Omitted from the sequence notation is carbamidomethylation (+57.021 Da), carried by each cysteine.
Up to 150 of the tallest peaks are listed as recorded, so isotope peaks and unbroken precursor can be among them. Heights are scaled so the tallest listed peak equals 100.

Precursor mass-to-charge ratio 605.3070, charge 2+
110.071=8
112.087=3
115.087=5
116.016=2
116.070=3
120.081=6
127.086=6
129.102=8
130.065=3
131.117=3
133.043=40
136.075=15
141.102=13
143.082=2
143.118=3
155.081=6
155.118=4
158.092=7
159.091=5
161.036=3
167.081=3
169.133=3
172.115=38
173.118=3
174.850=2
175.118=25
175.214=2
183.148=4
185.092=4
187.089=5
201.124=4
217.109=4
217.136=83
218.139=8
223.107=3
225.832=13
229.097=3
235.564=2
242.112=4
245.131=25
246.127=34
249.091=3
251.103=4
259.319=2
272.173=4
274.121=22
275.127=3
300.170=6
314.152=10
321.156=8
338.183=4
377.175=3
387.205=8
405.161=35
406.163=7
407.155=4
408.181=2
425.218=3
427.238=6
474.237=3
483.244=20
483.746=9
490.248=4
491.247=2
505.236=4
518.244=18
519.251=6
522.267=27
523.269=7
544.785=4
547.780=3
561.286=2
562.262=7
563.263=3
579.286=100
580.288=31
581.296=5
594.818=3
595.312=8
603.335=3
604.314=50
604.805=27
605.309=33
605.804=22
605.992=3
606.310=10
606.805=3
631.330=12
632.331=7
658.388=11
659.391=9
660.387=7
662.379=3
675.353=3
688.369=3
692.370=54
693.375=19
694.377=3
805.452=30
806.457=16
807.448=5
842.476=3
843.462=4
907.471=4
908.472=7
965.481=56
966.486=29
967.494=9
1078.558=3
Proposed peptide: MICLLGPSYR
Probability: 99%
Lower-ranked matches: none
Molecular formula: C53H88N14O14S2; Precursor mass error: -4.2 ppm; Explained intensity: 70%; Backbone bonds with an ion: 9 of 9; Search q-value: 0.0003; Source protein: Bromodomain-containing protein 7 (BRD7, Q9NPI1); Residues: 572-581; Organism: Homo sapiens; Order taken from the database: none
Ion assignments:
m/z 175.118: y1 +R
m/z 338.183: y2 +Y
m/z 425.218: y3 +S
m/z 522.267: y4 +P
m/z 579.286: y5 +G
m/z 692.370: y6 +L
m/z 805.452: y7 +L
m/z 965.481: y8 +C
m/z 483.244: y8^2+
m/z 1078.558: y9 +I
m/z 245.131: b2 +MI
m/z 405.161: b3 +C
m/z 518.244: b4 +L
m/z 631.330: b5 +L
m/z 158.092: y1-NH3
m/z 321.156: y2-NH3
m/z 408.181: y3-NH3
m/z 505.236: y4-NH3
m/z 562.262: y5-NH3
m/z 675.353: y6-NH3
m/z 474.237: y8-H2O^2+
m/z 217.136: a2
m/z 490.248: a4
m/z 603.335: a5
m/z 605.309: precursor^2+
m/z 127.086: internal-GP-CO
m/z 155.081: internal-GP
m/z 167.081: internal-PS-H2O
m/z 185.092: internal-PS
m/z 223.107: internal-SY-CO
m/z 242.112: internal-GPS
m/z 246.127: internal-IC-CO
m/z 251.103: internal-SY
m/z 274.121: internal-IC
m/z 387.205: internal-ICL
m/z 112.087: immonium R-NH3
m/z 133.043: immonium C(cam)
m/z 136.075: immonium Y
m/z 218.139: a2 isotope
m/z 275.127: internal-IC isotope
m/z 406.163: b3 isotope
m/z 483.746: y8^2+ isotope
m/z 491.247: a4 isotope
m/z 519.251: b4 isotope
m/z 523.269: y4 isotope
m/z 563.263: y5-NH3 isotope
m/z 580.288: y5 isotope
m/z 581.296: y5 2nd isotope
m/z 632.331: b5 isotope
m/z 693.375: y6 isotope
m/z 694.377: y6 2nd isotope
m/z 806.457: y7 isotope
m/z 966.486: y8 isotope
m/z 967.494: y8 2nd isotope

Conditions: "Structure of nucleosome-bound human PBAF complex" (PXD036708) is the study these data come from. The sample is from Homo sapiens. Recorded for this sample: strain: Expi293F; material: purified recombinant PBAF complex bound to acetylated nucleosome; treatment: DSS cross-linking with ADP-BeF3. The proteins were cleaved with trypsin. The peptide ions were fragmented by HCD; the mass spectrometer was Q Exactive.